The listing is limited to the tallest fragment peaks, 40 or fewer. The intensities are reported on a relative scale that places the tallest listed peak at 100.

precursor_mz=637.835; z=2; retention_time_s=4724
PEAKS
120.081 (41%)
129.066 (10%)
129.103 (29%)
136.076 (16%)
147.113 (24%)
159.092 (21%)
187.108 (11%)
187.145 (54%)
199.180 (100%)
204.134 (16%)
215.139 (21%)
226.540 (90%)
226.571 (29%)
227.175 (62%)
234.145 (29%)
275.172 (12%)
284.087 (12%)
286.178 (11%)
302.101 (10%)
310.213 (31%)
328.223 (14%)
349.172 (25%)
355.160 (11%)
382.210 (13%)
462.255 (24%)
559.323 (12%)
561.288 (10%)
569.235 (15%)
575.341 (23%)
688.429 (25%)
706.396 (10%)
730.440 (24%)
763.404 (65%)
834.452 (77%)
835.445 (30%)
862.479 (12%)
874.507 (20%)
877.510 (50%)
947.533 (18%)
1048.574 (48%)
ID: EGDVWIIIDSK (confidence 0.99)
PTMs: none | Calculated mass: 1273.6554 Da | Intensity explained: 22% | From protein: Acyl-CoA dehydrogenase NM domain-like protein (DAEQUDRAFT_682431, A0A165U6N8) | Measured neutral mass: 1273.655 Da
Assigned peaks: 129.103 (y1-H2O+) | 147.113 (y1+) | 159.092 (W immonium) | 234.145 (y2+) | 284.087 (b3-H2O+) | 302.101 (b3+) | 349.172 (y3+) | 462.255 (y4+) | 569.235 (b5-H2O+) | 575.341 (y5+) | 688.429 (y6+) | 874.507 (y7+)
Likely also present: LITLAGFGNLAGK (2+), giving 204.134 (y2+) | 227.175 (b2+) | 275.172 (y3+) | 328.223 (b3+) | 559.323 (y6+) | 834.452 (y9+) | 947.533 (y10+) | 1048.574 (y11+)

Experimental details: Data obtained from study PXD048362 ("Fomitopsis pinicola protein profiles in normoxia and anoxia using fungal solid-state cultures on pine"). Organism(s): Fomitopsis pinicola. Peptides were produced with trypsin as the protease. The instrument was Orbitrap Exploris 480.